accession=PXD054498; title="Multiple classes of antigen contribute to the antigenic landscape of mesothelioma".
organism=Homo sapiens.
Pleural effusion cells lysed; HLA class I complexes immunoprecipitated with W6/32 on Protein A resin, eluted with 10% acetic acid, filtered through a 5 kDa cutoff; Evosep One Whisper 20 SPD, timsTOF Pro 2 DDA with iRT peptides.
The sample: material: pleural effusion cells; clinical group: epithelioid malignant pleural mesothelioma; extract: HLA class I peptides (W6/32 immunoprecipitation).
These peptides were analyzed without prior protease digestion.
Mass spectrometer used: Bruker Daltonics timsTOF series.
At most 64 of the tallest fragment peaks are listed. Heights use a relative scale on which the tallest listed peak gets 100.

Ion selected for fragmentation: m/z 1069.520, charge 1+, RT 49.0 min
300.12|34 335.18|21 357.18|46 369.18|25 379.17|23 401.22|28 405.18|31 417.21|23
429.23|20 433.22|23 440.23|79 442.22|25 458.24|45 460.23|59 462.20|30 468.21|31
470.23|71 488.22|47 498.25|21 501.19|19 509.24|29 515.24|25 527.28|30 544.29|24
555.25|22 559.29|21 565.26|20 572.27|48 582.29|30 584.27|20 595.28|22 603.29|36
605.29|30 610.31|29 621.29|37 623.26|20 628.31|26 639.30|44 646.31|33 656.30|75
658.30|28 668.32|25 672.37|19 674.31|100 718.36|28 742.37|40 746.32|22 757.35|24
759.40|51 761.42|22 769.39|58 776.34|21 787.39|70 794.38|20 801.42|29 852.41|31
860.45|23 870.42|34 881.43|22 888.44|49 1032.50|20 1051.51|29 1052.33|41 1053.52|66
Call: TSEIGWLTY, probability 99%
PTMs: none
Share of listed intensity explained: 43%
Cleavages seen: 6 of 8
Source protein: Ephrin type-B receptor 6 (EPHB6, O15197)
Protein's organism: Homo sapiens
Assigned peaks: {"357.18": "internal-IGW", "401.22": "internal-WLT", "458.24": "internal-GWLT", "460.23": "a5", "470.23": "b5-H2O", "488.22": "b5", "582.29": "y4", "621.29": "y5-H2O", "639.30": "y5", "646.31": "a6", "656.30": "b6-H2O", "674.31": "b6", "759.40": "a7", "769.39": "b7-H2O", "787.39": "b7", "860.45": "a8", "870.42": "b8-H2O", "881.43": "y7", "888.44": "b8", "1051.51": "prec-H2O"}